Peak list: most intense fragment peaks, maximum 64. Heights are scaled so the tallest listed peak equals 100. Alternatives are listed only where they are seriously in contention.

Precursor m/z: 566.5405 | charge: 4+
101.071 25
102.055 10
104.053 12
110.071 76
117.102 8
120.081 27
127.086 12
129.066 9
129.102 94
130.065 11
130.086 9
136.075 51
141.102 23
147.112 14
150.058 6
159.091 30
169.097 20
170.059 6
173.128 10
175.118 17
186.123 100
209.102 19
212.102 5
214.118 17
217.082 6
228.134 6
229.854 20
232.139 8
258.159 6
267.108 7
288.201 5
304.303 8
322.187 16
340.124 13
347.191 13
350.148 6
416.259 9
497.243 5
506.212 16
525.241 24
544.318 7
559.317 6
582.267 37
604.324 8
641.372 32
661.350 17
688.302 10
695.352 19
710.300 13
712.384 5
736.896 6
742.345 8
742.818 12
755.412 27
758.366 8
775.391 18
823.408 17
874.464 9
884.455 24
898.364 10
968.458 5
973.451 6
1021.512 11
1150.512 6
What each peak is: 175.12 -> y1; 288.20 -> y2; 416.26 -> y3; 544.32 -> y4; 641.37 -> y5; 755.41 -> y6; 884.46 -> y7; 1021.51 -> y8; 186.12 -> b2; 525.24 -> b5; 688.30 -> b6; 973.45 -> b8; 169.10 -> b2-NH3; 497.24 -> a5; 212.10 -> internal NP; 267.11 -> internal HE; 340.12 -> internal SDH; 350.15 -> internal YW; 101.07 -> immonium Q; 102.06 -> immonium E; 110.07 -> immonium H; 136.08 -> immonium Y; 159.09 -> immonium W
Peptide matches:
* GKSDHYWVVGIHENPQQLR | firm
Chemical formula: C101H151N31O29 | Monoisotopic mass: 2262.1294 Da | Precursor mass error: +1.5 ppm | Bonds covered: 12 of 18 | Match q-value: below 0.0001 | Protein match: WD repeat and HMG-box DNA-binding protein 1 (WDHD1, O75717) | Location: 670-688 | Species: Homo sapiens | Order taken from the database: G1-K2, S3-H5, W7-V8, V9-I11

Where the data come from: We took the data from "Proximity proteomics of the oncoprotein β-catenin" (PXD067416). Species sampled: Homo sapiens. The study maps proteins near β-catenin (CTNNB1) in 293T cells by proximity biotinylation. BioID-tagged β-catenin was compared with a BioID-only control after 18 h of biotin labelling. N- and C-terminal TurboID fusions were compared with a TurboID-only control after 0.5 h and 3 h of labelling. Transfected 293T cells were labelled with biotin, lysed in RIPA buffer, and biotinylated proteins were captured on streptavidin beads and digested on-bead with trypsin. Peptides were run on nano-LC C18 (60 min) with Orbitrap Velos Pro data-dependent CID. Sample details: strain: HEK293T; material: cells, streptavidin pull-down of biotinylated proteins; treatment: biotin; dose: 500 µM biotin; time: 3 h biotin labelling; medium: DMEM with 10% fetal bovine serum. Digestion enzyme: trypsin. Peptides were fragmented with HCD and the spectra were recorded on LTQ Orbitrap Velos.